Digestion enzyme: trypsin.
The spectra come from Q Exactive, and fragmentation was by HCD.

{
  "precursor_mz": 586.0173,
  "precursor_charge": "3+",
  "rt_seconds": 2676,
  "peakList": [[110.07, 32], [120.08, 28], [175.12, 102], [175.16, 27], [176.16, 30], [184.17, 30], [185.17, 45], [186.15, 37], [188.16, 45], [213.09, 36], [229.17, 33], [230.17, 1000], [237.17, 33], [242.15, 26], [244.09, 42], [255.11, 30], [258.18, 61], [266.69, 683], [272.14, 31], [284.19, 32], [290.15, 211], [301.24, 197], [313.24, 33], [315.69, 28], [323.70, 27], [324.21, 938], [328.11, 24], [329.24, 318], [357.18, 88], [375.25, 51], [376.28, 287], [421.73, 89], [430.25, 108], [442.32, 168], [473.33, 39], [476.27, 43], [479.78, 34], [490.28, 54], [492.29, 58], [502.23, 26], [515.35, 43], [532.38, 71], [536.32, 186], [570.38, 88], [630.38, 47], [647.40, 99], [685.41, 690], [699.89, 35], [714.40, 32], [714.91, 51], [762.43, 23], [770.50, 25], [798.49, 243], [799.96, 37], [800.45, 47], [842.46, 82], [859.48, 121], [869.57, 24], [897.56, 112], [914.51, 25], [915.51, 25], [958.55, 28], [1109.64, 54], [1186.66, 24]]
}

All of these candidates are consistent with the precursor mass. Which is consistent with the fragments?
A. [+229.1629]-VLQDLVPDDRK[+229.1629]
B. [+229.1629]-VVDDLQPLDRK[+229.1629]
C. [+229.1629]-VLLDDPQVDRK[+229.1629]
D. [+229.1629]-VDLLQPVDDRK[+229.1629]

(A)
b and y ions matched: 20 for A, 8 for B, 9 for C and 12 for D.

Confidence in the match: secure
Identified fragments: 213.09 -> internal PD, 230.17 -> tag ion, 242.15 -> internal LQ, 244.09 -> internal QD, 258.18 -> y(2)-NH3++, 266.69 -> y(2)++, 272.14 -> internal DR, 301.24 -> a(1), 315.69 -> y(3)-NH3++, 324.21 -> y(3)++, 328.11 -> internal PDD, 329.24 -> b(1), 357.18 -> internal LQD, 376.28 -> y(1), 421.73 -> y(5)-NH3++, 430.25 -> y(5)++, 442.32 -> b(2), 479.78 -> y(6)++, 515.35 -> y(2)-NH3, 532.38 -> y(2), 536.32 -> y(7)++, 570.38 -> b(3), 630.38 -> y(3)-NH3, 647.40 -> y(3), 685.41 -> b(4), 714.40 -> y(10)++, 714.91 -> y(10)++ iso1, 762.43 -> y(4), 770.50 -> a(5), 798.49 -> b(5), 842.46 -> y(5)-NH3, 859.48 -> y(5), 869.57 -> a(6), 897.56 -> b(6), 958.55 -> y(6), 1109.64 -> b(8), 1186.66 -> y(8)